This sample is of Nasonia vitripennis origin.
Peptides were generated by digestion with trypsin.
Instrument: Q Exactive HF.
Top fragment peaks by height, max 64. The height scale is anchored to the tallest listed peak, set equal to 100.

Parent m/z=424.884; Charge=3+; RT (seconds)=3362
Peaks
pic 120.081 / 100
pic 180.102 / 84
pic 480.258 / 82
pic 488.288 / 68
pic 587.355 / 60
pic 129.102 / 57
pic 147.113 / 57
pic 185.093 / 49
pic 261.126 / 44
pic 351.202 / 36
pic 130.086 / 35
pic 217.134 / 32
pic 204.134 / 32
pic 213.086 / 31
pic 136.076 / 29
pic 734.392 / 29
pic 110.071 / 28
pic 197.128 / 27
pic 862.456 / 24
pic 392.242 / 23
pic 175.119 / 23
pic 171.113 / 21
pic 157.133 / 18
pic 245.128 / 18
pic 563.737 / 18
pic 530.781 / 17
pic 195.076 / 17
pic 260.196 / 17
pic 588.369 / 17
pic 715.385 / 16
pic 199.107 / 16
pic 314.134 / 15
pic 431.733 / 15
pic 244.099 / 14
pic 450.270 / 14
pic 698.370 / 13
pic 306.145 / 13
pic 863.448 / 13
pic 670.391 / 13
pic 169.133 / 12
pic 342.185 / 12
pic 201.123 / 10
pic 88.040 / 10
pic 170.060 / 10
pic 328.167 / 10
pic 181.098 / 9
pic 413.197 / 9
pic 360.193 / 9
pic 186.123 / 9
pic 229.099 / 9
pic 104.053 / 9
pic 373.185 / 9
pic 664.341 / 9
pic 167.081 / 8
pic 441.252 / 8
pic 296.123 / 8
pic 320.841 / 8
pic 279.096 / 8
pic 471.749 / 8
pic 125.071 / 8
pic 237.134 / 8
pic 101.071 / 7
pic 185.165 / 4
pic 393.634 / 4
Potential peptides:
* DPTPFQHVFGK (confidence 99%)
Theoretical neutral mass: 1271.6299 Da; Explained intensity: 54%; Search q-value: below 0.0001; Protein: Rieske domain-containing protein (A0A7M7H9V1); Taxon: Nasonia vitripennis; Precursor neutral mass: 1271.630 Da
What each peak is: immonium F at 120.081; y8 2+ at 480.258; y1-H2O at 129.102; y1 at 147.113; a2 at 185.093; y3 at 351.202; y1-NH3 at 130.086; int. PF-CO at 217.134; y2 at 204.134; b2 at 213.086; immonium H at 110.071; y7 at 862.456; int. PT-CO at 171.113; int. PF at 245.128; y9 2+ at 530.781; b2-H2O at 195.076; y6 at 715.385; int. PT at 199.107; b3 at 314.134; y7 2+ at 431.733; y4 at 450.270; a1 at 88.040; int. PT-H2O at 181.098; y2-H2O at 186.123; int. PFQ at 373.185; b3-H2O at 296.123; y8-NH3 2+ at 471.749; int. HV at 237.134; immonium Q at 101.071
Probable second peptide in the scan: LM(ox)VPMLK [z=2] - y2 at 260.196; b2 at 261.126; b3 at 360.193; y4 at 488.288; y5 at 587.355; y6 at 734.392